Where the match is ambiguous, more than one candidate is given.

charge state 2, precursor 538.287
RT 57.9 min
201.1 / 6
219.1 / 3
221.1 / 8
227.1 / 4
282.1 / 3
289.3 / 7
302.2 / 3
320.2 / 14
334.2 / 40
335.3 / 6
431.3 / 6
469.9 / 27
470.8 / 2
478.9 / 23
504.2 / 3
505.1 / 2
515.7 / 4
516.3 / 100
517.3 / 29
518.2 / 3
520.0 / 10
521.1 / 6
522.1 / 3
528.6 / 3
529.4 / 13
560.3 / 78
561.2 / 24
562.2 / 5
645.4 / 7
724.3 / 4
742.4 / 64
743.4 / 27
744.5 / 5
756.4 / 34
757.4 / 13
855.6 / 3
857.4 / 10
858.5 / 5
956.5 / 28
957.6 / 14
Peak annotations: 201.1: y_2-18, 219.1: y_2, 221.1: b_2, 302.2: y_3-18, 320.2: y_3, 334.2: b_3, 431.3: b_4, 516.3: y_5, 517.3: y_5 13C, 529.4: precursor-18^2, 560.3: b_5, 561.2: b_5 13C, 645.4: y_6, 724.3: y_7-18, 742.4: y_7, 743.4: y_7 13C, 756.4: b_7, 757.4: b_7 13C, 855.6: y_8, 857.4: b_8, 858.5: b_8 13C, 956.5: b_9, 957.6: b_9 13C
Shortlist: {"GYLPEPVTVT": 0.99}
Modified residues: none | Elemental formula: C50H78N10O16 | Intensity explained: 82% | Neutral mass: 1074.559 Da | Order taken from the database: G1-Y2, P6-V7

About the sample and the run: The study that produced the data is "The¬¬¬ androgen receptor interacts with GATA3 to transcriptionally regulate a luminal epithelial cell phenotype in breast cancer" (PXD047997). The sample was taken from Homo sapiens. The study identifies endogenous androgen receptor (AR) interacting chromatin-bound proteins in estrogen receptor positive (ZR-75-1, T-47D) and negative (MDA-MB-453, MFM-223) breast cancer cell lines using RIME, with AR immunoprecipitation compared against IgG negative controls in three biological replicates. GATA3 was followed up as an AR co-regulator. Experimental condition: material: breast cancer cell line chromatin; extract: chromatin immunoprecipitation (RIME). The proteins had been digested by trypsin. Fragmentation was carried out by CID, with LTQ Orbitrap Velos as the instrument. Expect fragment mass errors of up to 0.5 m/z.